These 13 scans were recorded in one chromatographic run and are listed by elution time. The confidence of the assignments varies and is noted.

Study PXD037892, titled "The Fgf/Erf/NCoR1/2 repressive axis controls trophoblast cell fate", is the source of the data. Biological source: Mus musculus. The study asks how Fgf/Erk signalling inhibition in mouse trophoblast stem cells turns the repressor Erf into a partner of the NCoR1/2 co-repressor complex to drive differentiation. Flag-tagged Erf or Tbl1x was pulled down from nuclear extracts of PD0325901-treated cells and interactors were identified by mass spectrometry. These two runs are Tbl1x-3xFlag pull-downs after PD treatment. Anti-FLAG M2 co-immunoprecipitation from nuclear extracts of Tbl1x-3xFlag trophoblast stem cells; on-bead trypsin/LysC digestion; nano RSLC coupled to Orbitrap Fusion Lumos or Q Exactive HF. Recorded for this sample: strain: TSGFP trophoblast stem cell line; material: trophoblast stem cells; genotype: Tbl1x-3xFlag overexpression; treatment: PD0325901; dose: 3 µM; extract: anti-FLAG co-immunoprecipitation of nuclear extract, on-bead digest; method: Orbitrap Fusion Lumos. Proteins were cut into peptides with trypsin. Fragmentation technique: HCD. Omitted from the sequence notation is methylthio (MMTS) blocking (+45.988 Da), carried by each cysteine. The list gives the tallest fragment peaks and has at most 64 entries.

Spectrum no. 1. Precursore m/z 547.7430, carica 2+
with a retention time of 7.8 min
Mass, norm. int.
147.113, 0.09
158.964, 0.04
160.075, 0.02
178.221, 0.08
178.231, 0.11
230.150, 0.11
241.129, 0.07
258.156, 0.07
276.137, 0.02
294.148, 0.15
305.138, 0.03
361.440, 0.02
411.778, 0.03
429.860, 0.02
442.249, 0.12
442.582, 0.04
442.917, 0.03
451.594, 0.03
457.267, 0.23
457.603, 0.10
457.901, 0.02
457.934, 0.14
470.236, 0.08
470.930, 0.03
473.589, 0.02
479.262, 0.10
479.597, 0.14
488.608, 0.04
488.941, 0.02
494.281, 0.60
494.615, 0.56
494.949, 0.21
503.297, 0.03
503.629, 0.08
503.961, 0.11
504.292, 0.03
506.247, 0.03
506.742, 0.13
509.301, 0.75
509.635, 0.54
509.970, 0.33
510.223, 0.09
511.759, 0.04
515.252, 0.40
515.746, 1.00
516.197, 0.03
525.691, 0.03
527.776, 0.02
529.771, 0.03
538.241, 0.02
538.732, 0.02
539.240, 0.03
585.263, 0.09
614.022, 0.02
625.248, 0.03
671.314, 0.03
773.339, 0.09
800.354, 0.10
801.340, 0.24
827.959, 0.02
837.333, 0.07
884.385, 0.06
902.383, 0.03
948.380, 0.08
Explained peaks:
147.11  y1
230.15  y2-CH4SO
241.13  b2-NH3
258.16  b2
276.14  y2-H2O
294.15  y2
470.24  b4
510.22  y4
515.75  precursor-CH4SO++
538.73  precursor-H2O++
585.26  b5
625.25  y5
773.34  a7
801.34  b7
837.33  y7
948.38  b8
Candidate: TRPN(deam)DSEM(ox)K
Estimated confidence: 0.65
Close rivals: something unlisted (0.35)

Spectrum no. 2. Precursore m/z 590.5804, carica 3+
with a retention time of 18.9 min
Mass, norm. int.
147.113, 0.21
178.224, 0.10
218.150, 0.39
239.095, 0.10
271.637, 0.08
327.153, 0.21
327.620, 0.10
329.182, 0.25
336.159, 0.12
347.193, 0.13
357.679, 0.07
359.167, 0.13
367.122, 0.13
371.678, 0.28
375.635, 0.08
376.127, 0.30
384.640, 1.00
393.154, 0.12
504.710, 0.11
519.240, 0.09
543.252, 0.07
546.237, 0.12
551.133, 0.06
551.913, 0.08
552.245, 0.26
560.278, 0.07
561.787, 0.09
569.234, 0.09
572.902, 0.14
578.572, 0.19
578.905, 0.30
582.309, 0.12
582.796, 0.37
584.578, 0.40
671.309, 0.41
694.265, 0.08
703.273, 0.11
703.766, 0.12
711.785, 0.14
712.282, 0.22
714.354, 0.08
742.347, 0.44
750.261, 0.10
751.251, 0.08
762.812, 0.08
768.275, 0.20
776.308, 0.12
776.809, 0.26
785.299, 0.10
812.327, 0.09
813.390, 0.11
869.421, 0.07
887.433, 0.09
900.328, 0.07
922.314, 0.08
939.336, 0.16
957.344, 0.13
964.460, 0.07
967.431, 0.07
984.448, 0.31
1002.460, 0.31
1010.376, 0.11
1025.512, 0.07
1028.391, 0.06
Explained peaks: none made
Candidate: no reliable match

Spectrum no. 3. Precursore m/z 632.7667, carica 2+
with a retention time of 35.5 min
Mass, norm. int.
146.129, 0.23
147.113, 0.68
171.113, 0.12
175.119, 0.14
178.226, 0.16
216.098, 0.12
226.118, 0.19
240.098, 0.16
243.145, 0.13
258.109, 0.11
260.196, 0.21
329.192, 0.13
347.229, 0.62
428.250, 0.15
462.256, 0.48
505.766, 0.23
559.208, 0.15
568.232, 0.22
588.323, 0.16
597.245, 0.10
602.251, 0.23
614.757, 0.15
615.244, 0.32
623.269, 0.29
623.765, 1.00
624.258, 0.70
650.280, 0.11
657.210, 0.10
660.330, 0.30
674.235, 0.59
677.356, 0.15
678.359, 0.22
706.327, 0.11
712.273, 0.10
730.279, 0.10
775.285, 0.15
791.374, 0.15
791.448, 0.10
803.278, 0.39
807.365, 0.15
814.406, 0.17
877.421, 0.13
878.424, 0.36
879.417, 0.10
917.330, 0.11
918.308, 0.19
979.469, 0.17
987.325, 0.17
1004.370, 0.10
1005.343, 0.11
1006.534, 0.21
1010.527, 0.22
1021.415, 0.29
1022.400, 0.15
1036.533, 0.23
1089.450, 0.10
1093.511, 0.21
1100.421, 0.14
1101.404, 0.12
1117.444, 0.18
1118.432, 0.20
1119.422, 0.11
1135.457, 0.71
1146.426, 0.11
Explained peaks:
147.11  y1
226.12  b2-NH3
243.15  b2
260.20  y2
347.23  y3
462.26  y4
559.21  b4
623.77  precursor-H2O++
624.26  precursor-NH3++
657.21  b5-NH3
674.24  b5
706.33  y6
775.29  a6
803.28  b6
918.31  b7
987.33  b8-H2O
1004.37  y8-H2O
1005.34  b8
1100.42  b9-H2O
1101.40  b9-NH3
1118.43  b9
Candidate: KNYEDEDSLK with an aluminium ion in place of three protons (+23.958 Da); the site is not settled
Estimated confidence: 0.90
Species: Mus musculus

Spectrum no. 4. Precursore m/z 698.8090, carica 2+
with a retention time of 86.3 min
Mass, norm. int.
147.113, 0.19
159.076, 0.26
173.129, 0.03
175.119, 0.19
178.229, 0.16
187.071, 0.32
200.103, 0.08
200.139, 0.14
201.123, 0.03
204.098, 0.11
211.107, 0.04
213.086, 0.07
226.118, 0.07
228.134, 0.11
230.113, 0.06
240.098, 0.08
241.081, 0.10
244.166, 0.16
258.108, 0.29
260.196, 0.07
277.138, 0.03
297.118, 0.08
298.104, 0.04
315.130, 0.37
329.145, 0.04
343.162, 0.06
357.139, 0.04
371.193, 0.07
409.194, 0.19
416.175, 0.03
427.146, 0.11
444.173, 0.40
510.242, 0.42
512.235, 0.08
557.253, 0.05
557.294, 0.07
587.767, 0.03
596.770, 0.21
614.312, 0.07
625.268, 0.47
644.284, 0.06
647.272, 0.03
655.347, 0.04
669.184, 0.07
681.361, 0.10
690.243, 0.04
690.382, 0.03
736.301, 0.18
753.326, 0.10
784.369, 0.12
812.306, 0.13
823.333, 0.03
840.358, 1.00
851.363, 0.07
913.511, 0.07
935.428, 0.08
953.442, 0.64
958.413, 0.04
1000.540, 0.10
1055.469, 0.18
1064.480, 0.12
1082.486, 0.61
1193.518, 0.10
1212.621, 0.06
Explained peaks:
147.11  y1
159.08  a2
173.13  internal LS-CO
187.07  b2
200.10  internal AQ
201.12  internal LS
230.11  internal QE-CO
240.10  internal QE-H2O
258.11  internal QE
260.20  y2
297.12  b3-H2O
298.10  b3-NH3
315.13  b3
329.15  internal AQE
371.19  internal QEL
409.19  y3
416.18  a4
427.15  b4-NH3
444.17  b4
510.24  y4
557.25  b5
596.77  y10-H2O++
625.27  y5
644.28  b6
736.30  y6-NH3
753.33  y6
823.33  y7-NH3
840.36  y7
935.43  y8-H2O
953.44  y8
1064.48  y9-H2O
1082.49  y9
1193.52  y10-NH3
Candidate: DAQELSQN(deam)TCIK
Estimated confidence: 0.99
Chemical formula: C55H93N15O23S2
Species: Mus musculus

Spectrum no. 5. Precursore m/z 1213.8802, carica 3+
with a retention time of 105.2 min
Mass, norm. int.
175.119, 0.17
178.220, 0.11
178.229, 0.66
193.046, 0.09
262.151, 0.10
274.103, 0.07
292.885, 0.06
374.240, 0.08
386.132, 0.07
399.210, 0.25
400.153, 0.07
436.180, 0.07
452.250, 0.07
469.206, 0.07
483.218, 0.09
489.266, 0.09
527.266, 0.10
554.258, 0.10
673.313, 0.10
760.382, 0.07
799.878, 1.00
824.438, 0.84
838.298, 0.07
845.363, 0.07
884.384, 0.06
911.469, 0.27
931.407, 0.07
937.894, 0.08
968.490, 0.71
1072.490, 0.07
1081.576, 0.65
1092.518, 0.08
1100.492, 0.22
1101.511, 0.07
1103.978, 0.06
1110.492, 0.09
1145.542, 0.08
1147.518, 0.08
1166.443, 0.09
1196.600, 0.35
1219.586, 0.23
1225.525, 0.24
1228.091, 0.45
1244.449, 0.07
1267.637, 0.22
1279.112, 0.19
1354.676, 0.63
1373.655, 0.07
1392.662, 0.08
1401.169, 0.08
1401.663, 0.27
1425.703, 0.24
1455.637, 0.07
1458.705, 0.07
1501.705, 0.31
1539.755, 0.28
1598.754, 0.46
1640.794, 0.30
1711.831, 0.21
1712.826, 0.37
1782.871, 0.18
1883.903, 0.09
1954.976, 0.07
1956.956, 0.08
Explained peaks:
175.12  y1
193.05  a2
262.15  y2
274.10  internal TN(deam)G
399.21  y3
527.27  y4
824.44  y7
838.30  b9
911.47  y8
968.49  y9
1081.58  y10
1166.44  b13-H2O
1196.60  y11
1219.59  y26-NH3++
1228.09  y26++
1267.64  y12
1354.68  y13
1392.66  y30-NH3++
1401.17  y30++
1401.66  y30++ 13C
1425.70  y14
1539.76  y15
1640.79  y16
1711.83  y17
1712.83  y17 13C
1782.87  y18
1883.90  y19
Candidate: ACTN(deam)GSGSLGSTTPASSGTATAATNASADLGSPSLQHSR as its M+1 isotope
Estimated confidence: 0.90
Chemical formula: C143H236N46O61S2
Species: Mus musculus

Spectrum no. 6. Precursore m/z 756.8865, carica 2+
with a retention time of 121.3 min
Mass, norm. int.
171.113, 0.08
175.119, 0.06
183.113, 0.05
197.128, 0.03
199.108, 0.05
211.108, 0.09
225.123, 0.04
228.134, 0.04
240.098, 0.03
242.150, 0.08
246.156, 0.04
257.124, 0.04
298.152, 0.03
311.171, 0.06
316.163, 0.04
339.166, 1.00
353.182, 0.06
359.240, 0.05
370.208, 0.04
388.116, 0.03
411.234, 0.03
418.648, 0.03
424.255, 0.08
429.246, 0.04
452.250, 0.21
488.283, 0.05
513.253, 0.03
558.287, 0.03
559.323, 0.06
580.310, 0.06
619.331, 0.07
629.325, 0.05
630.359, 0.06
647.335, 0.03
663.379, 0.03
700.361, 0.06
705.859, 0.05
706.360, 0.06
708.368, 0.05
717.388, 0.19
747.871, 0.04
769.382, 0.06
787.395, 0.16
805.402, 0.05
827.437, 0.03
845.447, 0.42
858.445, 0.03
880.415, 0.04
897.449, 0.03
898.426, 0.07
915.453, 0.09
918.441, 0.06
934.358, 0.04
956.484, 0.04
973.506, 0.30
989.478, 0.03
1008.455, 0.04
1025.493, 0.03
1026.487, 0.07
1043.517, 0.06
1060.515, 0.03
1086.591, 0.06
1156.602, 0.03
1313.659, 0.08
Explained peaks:
171.11  a2
199.11  b2
353.18  b4
424.26  a5
452.25  b5
619.33  y5
705.86  y14++
706.36  y14++ 13C
747.87  precursor-NH3++
918.44  y8
989.48  y9
1060.52  y10
1313.66  y13
Candidate: TPPGVAAPSDPLLCK as its M+1 isotope
Estimated confidence: 0.85
Close rivals: something unlisted (0.15)
Chemical formula: C66H110N16O20S2
Species: Mus musculus

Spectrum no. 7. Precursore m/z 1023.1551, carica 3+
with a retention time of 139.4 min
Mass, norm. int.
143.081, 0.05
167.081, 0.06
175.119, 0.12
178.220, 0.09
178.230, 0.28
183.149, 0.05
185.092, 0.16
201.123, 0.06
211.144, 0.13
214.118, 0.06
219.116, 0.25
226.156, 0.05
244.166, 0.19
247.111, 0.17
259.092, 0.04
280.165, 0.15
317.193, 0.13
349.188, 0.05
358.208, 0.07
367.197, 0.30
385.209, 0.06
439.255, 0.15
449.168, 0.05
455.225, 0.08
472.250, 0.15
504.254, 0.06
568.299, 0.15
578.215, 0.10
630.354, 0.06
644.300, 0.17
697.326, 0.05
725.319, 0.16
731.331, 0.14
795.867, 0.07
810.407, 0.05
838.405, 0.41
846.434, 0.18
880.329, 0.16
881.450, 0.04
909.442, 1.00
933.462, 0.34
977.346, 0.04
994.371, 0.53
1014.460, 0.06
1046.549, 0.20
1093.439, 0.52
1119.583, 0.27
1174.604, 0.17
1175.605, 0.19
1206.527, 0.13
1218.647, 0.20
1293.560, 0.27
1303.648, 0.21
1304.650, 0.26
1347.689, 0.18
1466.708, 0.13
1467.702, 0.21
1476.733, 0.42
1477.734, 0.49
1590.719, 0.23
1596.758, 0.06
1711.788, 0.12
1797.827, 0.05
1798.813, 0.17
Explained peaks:
143.08  b2
167.08  internal PS-H2O
183.15  internal PL-CO
185.09  internal PS
201.12  internal SI
211.14  internal PL
214.12  b3
226.16  y2-H2O
244.17  y2
259.09  internal EE
358.21  y3
385.21  internal PSIS
439.26  internal PLVE
455.23  b10++
472.25  y4
568.30  internal PLVEE
644.30  y6
697.33  a8
725.32  b8
731.33  y7
795.87  y15++
810.41  a9
838.41  b9
880.33  y8
881.45  a10
909.44  b10
977.35  y9-NH3
994.37  y9
1093.44  y10
1119.58  b12
1206.53  y11
1218.65  b13
1293.56  y12
1347.69  b14
1476.73  b15
1477.73  b15 13C
1590.72  y15
Candidate: AAAASESHLAPLVEEPSISLVNCSGDNNPK as its M+1 isotope
Estimated confidence: 0.99
Chemical formula: C128H208N36O47S2
Species: Mus musculus

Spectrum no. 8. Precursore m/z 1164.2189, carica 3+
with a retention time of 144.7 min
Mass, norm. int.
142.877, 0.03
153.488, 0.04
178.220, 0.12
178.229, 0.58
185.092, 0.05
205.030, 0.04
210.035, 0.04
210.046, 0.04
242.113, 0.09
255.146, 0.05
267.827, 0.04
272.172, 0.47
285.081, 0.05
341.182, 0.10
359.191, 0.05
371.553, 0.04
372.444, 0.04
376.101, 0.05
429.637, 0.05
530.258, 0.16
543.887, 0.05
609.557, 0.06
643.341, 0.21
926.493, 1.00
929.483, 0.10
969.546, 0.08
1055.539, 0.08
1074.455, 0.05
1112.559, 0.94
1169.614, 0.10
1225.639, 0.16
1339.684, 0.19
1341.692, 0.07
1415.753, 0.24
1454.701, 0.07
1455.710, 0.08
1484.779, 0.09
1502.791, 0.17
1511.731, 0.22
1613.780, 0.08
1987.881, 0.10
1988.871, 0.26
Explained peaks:
185.09  internal SP
242.11  b3-H2O
255.15  y2-NH3
272.17  y2
341.18  b4-H2O
359.19  b4
376.10  internal PCE
530.26  y4
643.34  y5
926.49  y8
969.55  b11
1055.54  y9
1112.56  y10
1169.61  b13
1225.64  y11
1339.68  y12
1415.75  b15
1454.70  y13
1455.71  y13 13C
1484.78  b16-H2O
1502.79  b16
1511.73  y14
1987.88  y18
1988.87  y18 13C
Candidate: SATVKPGTVGAAEFVSPCETGDNIGEPSVLEEPR as its M+1 isotope
Estimated confidence: 0.65
Close rivals: something unlisted (0.35)

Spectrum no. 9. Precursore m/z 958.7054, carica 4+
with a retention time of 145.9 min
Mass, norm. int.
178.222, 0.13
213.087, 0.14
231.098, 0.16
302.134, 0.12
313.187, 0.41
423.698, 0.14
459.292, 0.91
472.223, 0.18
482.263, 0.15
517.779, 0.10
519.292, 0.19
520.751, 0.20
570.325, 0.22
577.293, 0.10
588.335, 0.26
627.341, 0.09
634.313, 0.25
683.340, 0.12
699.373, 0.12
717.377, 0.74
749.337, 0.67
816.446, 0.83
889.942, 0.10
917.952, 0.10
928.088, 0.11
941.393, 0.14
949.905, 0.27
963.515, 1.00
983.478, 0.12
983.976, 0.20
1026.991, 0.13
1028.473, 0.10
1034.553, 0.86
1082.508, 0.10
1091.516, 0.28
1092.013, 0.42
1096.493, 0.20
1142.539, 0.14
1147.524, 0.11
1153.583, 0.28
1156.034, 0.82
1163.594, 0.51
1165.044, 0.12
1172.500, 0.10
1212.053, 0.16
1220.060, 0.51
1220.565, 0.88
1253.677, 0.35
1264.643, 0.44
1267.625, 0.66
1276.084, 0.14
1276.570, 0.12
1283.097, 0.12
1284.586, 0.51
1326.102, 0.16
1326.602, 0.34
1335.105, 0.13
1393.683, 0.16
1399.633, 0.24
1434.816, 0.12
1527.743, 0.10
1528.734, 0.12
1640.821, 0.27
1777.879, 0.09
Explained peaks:
213.09  internal ET-H2O
231.10  internal ET
302.13  internal TEA
313.19  internal PSK
423.70  b7++
459.29  y4
472.22  b8++
482.26  y8++
517.78  y9++
519.29  internal PPPLN
520.75  b9++
570.33  y5-H2O
577.29  b10++
588.34  y5
634.31  b11++
699.37  y6-H2O
717.38  y6
749.34  b6
816.45  y7
917.95  b16++
963.52  y8
983.48  b17++
983.98  b17++ 13C
1026.99  b18++
1034.55  y9
1082.51  b19-H2O++
1091.52  b19++
1092.01  b19++ 13C
1096.49  y19++
1147.52  b20-NH3++
1153.58  b10
1156.03  b20++
1163.59  y10
1220.06  b21++
1220.57  b21++ 13C
1264.64  y11
1267.63  b11
1283.10  y22++
1284.59  b22++
1326.10  b23-H2O++
1326.60  b23-NH3++
1335.11  b23++
1393.68  y12
1399.63  b24++
1527.74  b13
1528.73  b13 13C
1640.82  b14
1777.88  b15
Candidate: N(deam)GSFWRPPPLNPYLHGMSEEQETEAFVEEPSKK
Estimated confidence: 0.95
Chemical formula: C172H251N43O55S
Species: Mus musculus

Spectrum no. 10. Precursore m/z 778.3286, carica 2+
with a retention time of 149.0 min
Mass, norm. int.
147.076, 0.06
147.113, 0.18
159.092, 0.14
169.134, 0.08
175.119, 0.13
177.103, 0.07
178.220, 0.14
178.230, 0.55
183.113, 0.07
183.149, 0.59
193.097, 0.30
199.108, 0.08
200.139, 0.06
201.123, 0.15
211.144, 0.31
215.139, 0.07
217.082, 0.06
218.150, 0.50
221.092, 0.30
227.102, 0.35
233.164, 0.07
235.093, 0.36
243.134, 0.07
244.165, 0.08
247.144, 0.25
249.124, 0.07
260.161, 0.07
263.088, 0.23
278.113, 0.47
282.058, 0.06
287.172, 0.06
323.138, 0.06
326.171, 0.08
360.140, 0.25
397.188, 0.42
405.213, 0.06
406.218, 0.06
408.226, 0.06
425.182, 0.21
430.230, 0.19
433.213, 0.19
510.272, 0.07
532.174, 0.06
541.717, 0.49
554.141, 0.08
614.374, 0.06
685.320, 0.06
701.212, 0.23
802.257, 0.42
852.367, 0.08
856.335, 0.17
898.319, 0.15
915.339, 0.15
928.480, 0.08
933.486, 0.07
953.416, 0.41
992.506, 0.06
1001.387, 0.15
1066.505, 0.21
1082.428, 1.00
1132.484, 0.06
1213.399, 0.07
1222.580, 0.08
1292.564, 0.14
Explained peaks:
147.11  y1
235.09  a2
263.09  b2
360.14  b3
430.23  y4
541.72  y9++
856.34  y7
1082.43  y9
1292.56  y11
Candidate: CLPLPEYCNPEGK as its M+1 isotope
Estimated confidence: 0.99
Chemical formula: C66H103N15O20S4
Species: Mus musculus

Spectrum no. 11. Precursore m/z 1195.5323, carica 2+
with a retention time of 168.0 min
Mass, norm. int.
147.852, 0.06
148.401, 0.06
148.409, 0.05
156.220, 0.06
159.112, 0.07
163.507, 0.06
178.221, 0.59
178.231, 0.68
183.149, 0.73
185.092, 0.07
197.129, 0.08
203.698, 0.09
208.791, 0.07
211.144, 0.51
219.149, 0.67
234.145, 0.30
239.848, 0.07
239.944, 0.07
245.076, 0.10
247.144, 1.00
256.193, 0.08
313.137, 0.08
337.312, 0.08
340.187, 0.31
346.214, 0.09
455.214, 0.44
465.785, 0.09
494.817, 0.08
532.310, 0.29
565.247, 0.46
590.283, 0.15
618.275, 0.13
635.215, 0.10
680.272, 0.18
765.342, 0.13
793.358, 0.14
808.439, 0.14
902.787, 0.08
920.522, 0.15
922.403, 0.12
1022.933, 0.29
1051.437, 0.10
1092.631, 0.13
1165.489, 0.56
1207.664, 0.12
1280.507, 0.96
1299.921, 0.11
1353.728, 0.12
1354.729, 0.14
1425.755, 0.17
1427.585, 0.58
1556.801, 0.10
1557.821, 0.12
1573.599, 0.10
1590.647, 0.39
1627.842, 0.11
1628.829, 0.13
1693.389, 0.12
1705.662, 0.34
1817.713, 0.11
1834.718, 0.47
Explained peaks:
183.15  internal PI-CO
197.13  internal VP
211.14  internal PI
219.15  a2
234.15  y2
245.08  internal ED
247.14  b2
340.19  internal PIE
346.21  b3
455.21  internal PIED
565.25  y5
618.28  internal PIEDY
680.27  y6
765.34  internal PIEDYF
793.36  y7
922.40  y8
1022.93  y17++
1051.44  y9
1165.49  y10
1280.51  y11
1427.59  y12
1590.65  y13
1705.66  y14
1834.72  y15
Candidate: VFVPIEDYFN(deam)NEELDSEDSK
Estimated confidence: 0.95
Chemical formula: C106H152N22O41
Species: Mus musculus

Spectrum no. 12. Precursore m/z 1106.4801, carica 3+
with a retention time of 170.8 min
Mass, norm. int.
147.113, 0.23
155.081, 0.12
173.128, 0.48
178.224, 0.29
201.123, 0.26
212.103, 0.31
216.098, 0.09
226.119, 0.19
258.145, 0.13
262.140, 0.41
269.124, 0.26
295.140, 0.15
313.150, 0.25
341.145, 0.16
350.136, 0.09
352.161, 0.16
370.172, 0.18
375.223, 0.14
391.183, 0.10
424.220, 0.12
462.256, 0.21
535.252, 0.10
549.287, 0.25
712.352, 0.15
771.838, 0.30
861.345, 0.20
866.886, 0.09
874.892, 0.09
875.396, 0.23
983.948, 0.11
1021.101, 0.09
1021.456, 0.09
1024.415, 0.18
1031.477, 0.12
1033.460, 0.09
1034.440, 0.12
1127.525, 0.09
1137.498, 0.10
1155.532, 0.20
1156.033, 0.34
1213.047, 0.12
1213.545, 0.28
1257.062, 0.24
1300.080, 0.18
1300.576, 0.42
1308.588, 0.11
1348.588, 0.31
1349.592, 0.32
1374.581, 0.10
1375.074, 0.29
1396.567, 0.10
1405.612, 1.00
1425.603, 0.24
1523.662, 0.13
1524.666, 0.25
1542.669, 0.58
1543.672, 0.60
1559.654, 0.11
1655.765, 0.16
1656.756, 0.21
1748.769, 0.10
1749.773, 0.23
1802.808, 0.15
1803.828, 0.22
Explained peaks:
147.11  y1
155.08  internal GP
173.13  a2
201.12  b2
212.10  internal PN
216.10  internal NT
258.15  b3
262.14  y2
269.12  internal GPN
295.14  internal PNT-H2O
313.15  internal PNT
370.17  internal GPNT
375.22  y3
424.22  internal LYF
462.26  y4
549.29  y5
712.35  y6
771.84  y13++
861.35  y7
1024.42  y8
1031.48  y17-NH3++
1137.50  y9
1155.53  y20++
1156.03  y20++ 13C
1213.05  y21++
1213.55  y21++ 13C
1300.08  y23++
1300.58  y23++ 13C
1348.59  y11
1349.59  y11 13C
1374.58  y24++
1375.07  y24++ 13C
1405.61  y12
1524.67  y13-H2O
1542.67  y13
1543.67  y13 13C
1655.77  y14
1656.76  y14 13C
1802.81  y15
Candidate: SLGPNTCSSN(deam)GSSLYFIHGPNLYCYSSIDK
Estimated confidence: 0.85
Close rivals: something unlisted (0.15)
Chemical formula: C143H213N35O48S4
Species: Mus musculus

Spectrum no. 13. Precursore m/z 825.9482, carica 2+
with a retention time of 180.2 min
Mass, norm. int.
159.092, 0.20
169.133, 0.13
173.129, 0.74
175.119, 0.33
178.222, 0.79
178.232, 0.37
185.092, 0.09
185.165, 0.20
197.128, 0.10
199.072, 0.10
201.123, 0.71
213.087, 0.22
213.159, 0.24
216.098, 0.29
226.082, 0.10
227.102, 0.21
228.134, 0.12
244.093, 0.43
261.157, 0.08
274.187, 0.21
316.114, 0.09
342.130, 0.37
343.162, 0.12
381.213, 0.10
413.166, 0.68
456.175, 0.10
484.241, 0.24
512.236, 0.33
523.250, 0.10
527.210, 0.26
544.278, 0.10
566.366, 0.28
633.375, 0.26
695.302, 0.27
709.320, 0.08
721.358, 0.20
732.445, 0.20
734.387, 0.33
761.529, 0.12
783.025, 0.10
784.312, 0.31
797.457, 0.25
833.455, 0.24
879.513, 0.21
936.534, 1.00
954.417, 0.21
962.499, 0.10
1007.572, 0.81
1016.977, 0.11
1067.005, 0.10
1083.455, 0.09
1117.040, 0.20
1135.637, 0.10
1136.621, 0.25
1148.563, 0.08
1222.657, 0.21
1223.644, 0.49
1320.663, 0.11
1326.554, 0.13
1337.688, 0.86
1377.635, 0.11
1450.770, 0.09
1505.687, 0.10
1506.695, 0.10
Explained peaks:
173.13  a2
175.12  y1
201.12  b2
633.38  y5
732.45  y6
879.51  y7
936.53  y8
1007.57  y9
1136.62  y10
1223.64  y11
1320.66  y12-NH3
1337.69  y12
1450.77  y13
Candidate: SLINSQ(deam)AGFVTMILR
Estimated confidence: 0.65
Close rivals: SLIN(deam)SQAGFVTMILR (0.35)
Species: Mus musculus